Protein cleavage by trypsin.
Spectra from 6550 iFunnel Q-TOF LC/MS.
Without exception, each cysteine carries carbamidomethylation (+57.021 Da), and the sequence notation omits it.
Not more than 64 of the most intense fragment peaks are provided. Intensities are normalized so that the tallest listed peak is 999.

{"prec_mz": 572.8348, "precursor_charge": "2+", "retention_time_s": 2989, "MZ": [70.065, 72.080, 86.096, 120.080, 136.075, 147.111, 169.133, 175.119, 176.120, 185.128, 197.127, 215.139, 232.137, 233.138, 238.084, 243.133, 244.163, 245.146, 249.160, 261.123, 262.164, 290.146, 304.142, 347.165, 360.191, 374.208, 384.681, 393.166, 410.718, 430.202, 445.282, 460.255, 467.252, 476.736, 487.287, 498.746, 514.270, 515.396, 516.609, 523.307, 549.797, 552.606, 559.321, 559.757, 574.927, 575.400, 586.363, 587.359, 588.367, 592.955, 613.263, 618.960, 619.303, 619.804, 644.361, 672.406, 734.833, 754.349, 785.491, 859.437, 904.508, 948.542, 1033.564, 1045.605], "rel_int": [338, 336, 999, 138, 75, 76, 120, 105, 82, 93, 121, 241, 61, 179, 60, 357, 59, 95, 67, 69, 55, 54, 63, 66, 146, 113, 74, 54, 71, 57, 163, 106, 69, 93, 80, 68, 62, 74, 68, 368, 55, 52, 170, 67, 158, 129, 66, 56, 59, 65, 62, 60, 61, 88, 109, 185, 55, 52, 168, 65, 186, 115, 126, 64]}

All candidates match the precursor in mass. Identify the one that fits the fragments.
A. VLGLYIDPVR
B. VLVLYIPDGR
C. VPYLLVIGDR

C, namely VPYLLVIGDR. b and y ions that find a matching peak: 3 for A, 6 for B and 13 for C.

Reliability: confident
Peak identities: 70.065 is imm P, 72.080 is imm V, 86.096 is imm L/I, 136.075 is imm Y, 169.133 is a2, 175.119 is y1, 197.127 is b2, 261.123 is int PY, 290.146 is y2, 347.165 is y3, 360.191 is b3, 374.208 is int PYL, 460.255 is y4, 523.307 is y9++, 559.321 is y5, 586.363 is b5, 672.406 is y6, 785.491 is y7, 948.542 is y8, 1045.605 is y9